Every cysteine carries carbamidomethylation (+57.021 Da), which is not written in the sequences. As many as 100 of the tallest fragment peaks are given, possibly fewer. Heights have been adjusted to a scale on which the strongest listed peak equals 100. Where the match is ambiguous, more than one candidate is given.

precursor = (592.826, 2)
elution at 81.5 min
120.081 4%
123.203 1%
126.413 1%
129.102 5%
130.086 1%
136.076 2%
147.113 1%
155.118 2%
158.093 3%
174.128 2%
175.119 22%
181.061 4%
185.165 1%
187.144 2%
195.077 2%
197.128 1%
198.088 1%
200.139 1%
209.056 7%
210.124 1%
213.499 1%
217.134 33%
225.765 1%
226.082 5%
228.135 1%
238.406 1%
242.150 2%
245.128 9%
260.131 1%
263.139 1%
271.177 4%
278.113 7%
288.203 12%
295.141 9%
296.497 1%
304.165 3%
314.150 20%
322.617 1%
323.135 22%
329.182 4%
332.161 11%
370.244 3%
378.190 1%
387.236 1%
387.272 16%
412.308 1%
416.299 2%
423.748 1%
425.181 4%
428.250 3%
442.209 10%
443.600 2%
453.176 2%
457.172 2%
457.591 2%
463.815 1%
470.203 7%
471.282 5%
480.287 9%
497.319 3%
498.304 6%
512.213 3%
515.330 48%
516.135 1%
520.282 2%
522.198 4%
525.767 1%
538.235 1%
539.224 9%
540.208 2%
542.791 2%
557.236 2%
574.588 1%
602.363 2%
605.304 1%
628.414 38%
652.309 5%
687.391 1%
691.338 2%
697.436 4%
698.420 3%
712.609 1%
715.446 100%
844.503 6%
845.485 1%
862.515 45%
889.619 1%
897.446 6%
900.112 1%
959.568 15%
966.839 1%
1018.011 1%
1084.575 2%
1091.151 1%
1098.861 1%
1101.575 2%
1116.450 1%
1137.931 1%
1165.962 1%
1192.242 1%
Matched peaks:
715.446: y(6)
515.330: y(4)
862.515: y(7)
628.414: y(5)
217.134: internal PF-CO
175.119: y(1)
323.135: b(3)
314.150: internal PFS-H2O
387.272: y(3)
959.568: y(8)
288.203: y(2)
332.161: internal PFS
442.209: a(4)
480.287: y(8) 2+
245.128: internal PF
539.224: b(5)-H2O
295.141: a(3)
470.203: b(4)
209.056: b(2)-NH3
897.446: b(8)
844.503: y(7)-H2O
498.304: y(4)-NH3
226.082: b(2)
652.309: b(6)-H2O
471.282: y(8)-H2O 2+
329.182: internal SIQ
271.177: y(2)-NH3
120.081: imm F
697.436: y(6)-H2O
158.093: y(1)-NH3
428.250: internal SIQV
497.319: y(4)-H2O
698.420: y(6)-NH3
370.244: y(3)-NH3
540.208: b(5)-NH3
557.236: b(5)
453.176: b(4)-NH3
242.150: internal IQ
228.135: internal QV
200.139: internal QV-CO
845.485: y(7)-NH3
198.088: a(2)
Best candidate: (-17.03)-QNPFSIQVIR
Match confidence: almost certain, 99%
Close rivals: -
Modified residues: cyclisation to pyroglutamate on the N-terminus; Monoisotopic mass: 1183.6350 Da; Bond coverage: 8 of 9; Source protein: Sucrase-isomaltase, intestinal (SI, P14410); Location: 196-205; Precursor neutral mass: 1183.637 Da; Order taken from the database: Q1-N2

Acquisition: The origin of the sample is Homo sapiens. The sample: clinical group: histologically normal; time: fetal; material: gut; extract: basic reversed-phase peptide fractionation; method: basic reversed-phase fractionation, LTQ Orbitrap Elite; fraction: 15. MS2 fragmentation method: HCD.